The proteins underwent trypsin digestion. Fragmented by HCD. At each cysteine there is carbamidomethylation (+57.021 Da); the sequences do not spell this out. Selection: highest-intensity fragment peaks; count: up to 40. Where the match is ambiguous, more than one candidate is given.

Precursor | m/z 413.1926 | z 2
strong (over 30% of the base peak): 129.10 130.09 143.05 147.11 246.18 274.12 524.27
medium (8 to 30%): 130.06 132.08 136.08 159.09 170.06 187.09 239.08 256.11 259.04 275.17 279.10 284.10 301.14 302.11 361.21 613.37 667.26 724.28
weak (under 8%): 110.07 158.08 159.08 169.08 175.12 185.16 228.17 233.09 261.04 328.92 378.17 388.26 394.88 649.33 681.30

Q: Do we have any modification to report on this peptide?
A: No modification to report.

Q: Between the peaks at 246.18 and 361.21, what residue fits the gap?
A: The match is aspartate (D): gap 115.03, residue mass 115.03.

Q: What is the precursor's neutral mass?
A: The neutral mass is 824.371 Da, from (m/z − 1.00728) × 2.

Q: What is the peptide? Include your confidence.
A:
#1 DWYDVK: 0.95

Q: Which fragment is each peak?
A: y1 (147.11), y2 (246.18), y3 (361.21), y4 (524.27), b2 (302.11), y1-18 (129.10), y1-17 (130.09), y2-18 (228.17), b2-18 (284.10), a2 (274.12), internal-YD (279.10), internal-YDV (378.17), imm Y (136.08), imm W (159.09)

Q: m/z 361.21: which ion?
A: m/z 361.21 corresponds to y3, i.e. the last 3 residues (DVK), charge 1+.

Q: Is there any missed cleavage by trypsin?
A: Zero missed sites.

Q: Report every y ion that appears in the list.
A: y1, y2, y3 and y4.

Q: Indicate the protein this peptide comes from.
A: Small ribosomal subunit protein eS1 (RPS3A, P61247), residues 29 to 34.